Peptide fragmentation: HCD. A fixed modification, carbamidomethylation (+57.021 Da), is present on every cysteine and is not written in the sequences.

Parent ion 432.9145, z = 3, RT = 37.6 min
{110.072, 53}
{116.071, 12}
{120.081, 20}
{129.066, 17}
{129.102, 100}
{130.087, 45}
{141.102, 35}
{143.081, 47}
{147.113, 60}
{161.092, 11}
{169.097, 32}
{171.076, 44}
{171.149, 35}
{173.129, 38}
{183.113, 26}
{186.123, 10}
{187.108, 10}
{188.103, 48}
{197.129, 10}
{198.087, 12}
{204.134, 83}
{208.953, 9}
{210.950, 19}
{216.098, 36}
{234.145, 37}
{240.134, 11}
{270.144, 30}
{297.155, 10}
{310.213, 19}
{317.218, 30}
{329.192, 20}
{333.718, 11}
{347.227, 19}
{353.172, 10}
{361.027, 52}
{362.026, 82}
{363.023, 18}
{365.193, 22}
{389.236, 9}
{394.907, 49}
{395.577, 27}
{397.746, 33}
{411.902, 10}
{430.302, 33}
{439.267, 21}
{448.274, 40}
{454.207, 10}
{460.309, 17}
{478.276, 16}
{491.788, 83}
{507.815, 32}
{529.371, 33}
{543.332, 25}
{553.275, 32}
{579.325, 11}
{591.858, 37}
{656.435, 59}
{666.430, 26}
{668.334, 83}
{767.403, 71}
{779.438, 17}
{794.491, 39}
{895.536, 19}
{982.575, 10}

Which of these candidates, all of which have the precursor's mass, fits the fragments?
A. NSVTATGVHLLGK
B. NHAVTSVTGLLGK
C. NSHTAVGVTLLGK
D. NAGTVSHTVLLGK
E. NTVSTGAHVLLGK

Answer: E, NTVSTGAHVLLGK.

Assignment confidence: 0.99
Fragment matches:
129.102 → y1-H2O
204.134 → y2
491.788 → y10++
147.113 → y1
110.072 → imm. H
188.103 → a2
130.087 → y1-NH3
448.274 → y9++
794.491 → y8
216.098 → b2
397.746 → y8++
430.302 → y4
529.371 → y5
317.218 → y3
666.430 → y6
365.193 → int GAHV
439.267 → y9-H2O++
895.536 → y9
198.087 → b2-H2O
333.718 → y6++
982.575 → y10
186.123 → y2-H2O
187.108 → y2-NH3
297.155 → b3-H2O
389.236 → y8-NH3++